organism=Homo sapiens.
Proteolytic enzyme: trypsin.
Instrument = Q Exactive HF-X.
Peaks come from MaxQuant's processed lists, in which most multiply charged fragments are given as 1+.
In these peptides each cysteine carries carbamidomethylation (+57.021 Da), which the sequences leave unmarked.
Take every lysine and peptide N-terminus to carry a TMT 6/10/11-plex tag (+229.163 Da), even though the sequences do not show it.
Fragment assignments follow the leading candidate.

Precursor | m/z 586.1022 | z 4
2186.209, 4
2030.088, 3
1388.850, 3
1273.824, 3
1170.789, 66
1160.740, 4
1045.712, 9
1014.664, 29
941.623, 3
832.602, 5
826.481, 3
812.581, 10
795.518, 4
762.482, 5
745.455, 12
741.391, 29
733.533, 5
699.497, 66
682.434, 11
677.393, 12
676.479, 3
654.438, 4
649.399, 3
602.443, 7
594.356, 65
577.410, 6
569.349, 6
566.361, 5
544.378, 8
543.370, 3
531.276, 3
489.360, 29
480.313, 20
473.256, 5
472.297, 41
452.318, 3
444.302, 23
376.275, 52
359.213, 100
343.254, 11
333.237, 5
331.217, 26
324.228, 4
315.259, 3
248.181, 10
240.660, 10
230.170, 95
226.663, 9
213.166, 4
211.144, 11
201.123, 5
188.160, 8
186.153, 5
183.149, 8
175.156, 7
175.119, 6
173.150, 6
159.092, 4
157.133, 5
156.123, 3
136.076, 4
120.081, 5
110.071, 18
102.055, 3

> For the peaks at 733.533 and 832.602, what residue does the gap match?
It works out to 99.069, which fits valine (V) (residue mass 99.068).

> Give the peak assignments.
110.071: imm. H, 230.170: intact tag, 240.660: b2++, 315.259: a1+, 343.254: b1+, 376.275: y1+, 452.318: a2+, 480.313: b2+, 566.361: a3+, 594.356: b3+, 677.393: b4-CH4SO+, 733.533: y2+, 741.391: b4+, 832.602: y3+, 1045.712: y5+, 1160.740: y6+, 1273.824: y7+, 1388.850: y8+

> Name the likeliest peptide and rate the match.
LHNM[+15.9949]IVDLDNVVKK
P(correct): 99%
Other contenders: -